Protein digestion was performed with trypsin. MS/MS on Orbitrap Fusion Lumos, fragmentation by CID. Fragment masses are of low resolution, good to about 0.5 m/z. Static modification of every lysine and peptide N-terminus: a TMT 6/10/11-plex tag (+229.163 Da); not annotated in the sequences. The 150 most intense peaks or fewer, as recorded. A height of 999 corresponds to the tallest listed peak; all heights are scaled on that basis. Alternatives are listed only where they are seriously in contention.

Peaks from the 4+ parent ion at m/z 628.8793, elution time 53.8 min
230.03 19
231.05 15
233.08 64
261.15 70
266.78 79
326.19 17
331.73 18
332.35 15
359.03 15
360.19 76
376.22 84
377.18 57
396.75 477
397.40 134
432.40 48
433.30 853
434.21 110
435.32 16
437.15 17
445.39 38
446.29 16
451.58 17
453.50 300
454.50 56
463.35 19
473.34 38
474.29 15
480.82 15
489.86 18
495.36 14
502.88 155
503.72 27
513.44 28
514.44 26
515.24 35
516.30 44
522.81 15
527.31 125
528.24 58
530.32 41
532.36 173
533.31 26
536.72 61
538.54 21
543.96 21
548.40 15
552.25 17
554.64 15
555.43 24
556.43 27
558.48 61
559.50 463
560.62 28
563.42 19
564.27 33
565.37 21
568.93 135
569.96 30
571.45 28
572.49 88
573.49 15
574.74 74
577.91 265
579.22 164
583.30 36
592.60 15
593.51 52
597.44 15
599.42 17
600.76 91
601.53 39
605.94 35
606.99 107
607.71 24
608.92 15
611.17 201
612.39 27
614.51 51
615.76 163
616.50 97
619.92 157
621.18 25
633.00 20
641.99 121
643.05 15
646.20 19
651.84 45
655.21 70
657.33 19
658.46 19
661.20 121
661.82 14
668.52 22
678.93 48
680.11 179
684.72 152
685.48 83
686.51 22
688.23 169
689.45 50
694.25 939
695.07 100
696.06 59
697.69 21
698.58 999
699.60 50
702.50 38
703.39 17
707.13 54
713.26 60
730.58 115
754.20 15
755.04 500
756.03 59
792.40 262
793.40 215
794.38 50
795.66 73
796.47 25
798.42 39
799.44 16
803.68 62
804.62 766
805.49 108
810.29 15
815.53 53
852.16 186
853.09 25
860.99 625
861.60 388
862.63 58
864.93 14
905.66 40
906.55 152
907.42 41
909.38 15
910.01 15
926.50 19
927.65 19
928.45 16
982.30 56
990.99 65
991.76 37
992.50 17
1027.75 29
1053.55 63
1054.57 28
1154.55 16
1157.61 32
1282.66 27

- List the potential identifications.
  1. TYIGEIFTQILVLPYVGK, probability 0.99

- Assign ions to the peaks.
  698.58 b10++, 433.30 y2, 804.62 b12++, 860.99 b13++ or y13++, 755.04 b11++, 396.75 y5++, 559.50 y8++, 453.50 y6++, 577.91 b8++, 792.40 y5, 852.16 b13-H2O++ or y13-NH3++, 680.11 y10++, 532.36 y3, 615.76 y9++, 502.88 y7++, 906.55 b6, 527.31 b7++, 641.99 b9++, 730.58 y11++, 434.21 y2 13C, 376.22 y1, 1053.55 b7, 907.42 b6 13C, 905.66 y6, 1054.57 b7 13C, 1282.66 b9, 533.31 y3 13C

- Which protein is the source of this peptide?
  Serpin B6 (SERPINB6, P35237), residues 209 to 226.

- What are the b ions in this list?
  b6, b7, b8, b9, b10, b11 and b12.

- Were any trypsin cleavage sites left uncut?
  No, none.